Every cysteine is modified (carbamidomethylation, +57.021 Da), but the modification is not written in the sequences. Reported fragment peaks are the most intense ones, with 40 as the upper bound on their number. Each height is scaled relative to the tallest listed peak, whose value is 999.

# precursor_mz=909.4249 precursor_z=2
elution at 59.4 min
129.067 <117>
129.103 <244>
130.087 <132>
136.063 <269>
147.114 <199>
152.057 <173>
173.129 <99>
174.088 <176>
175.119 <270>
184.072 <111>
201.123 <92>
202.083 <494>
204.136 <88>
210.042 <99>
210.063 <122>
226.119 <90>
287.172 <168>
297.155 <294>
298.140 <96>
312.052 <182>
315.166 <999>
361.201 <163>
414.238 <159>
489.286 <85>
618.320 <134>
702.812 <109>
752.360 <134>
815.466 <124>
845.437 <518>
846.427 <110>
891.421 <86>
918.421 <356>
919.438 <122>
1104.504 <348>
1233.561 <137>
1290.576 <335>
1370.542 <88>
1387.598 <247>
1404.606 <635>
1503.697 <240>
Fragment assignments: y1 = 147.114, y2 = 204.136, y4 = 489.286, y5 = 618.320, y8 = 918.421, y9 = 1104.504, y10 = 1233.561, y11 = 1290.576, y12 = 1404.606, y12++ = 702.812, y13 = 1503.697, b2 = 202.083, b3 = 315.166, b4 = 414.238, y1-H2O = 129.103, y1-NH3 = 130.087, y12-NH3 = 1387.598, b2-H2O = 184.072, b3-H2O = 297.155, b3-NH3 = 298.140, a2 = 174.088, a3 = 287.172, internal-SL-CO = 173.129, internal-SL = 201.123
Best match: NSLVNGEWGNEEREGK [near certain]
Mods: none | Theoretical neutral mass: 1816.8340 Da | Precursor error: +0.7 ppm | Bond coverage: 11 of 15 | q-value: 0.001 | Measured neutral mass: 1816.835 Da | Stretches of unproven order: N1-S2, G9-E11, R13-E14

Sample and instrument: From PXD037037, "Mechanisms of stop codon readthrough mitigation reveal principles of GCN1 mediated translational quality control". Species in the dataset: Caenorhabditis elegans and Homo sapiens. Worm lysates were used for GFP-Trap or UV-crosslinked biotinylated-probe mRNA pull-down. Bound proteins were digested on-bead with the iST kit (trypsin) and measured label-free on a Q Exactive HF. Proteolysis: trypsin. Fragmentation: HCD; instrument: Q Exactive HF.